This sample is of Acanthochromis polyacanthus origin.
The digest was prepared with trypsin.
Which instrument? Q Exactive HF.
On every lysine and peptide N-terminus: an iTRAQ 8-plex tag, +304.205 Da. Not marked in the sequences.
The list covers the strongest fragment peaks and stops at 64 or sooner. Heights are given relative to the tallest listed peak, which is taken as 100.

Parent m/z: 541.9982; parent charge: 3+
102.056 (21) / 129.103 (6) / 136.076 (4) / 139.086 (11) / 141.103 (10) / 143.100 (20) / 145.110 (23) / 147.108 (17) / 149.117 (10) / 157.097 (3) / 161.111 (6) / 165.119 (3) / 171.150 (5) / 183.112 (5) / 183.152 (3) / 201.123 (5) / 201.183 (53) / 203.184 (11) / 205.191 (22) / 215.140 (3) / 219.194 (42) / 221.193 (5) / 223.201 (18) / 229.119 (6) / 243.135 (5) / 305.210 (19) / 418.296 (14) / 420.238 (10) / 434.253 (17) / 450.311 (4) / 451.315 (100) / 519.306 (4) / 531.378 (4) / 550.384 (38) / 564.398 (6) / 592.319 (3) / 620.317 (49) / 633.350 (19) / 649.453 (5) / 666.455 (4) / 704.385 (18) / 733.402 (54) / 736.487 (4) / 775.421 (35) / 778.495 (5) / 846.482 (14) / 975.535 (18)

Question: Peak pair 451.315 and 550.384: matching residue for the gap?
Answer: Subtraction gives 99.069, which matches the residue mass of valine (V) (99.068).

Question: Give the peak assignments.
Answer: 451.315 y1 +K, 550.384 y2 +V, 649.453 y3 +V, 778.495 y4 +E, 434.253 b1 +E, 620.317 b3 +GE, 733.402 b4 +L, 846.482 b5 +I, 975.535 b6 +E, 592.319 a3, 102.056 imm E, 305.210 cleaved tag

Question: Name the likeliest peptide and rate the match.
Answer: EGELIEVVK 0.99

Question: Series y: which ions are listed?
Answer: y1, y2, y3 and y4.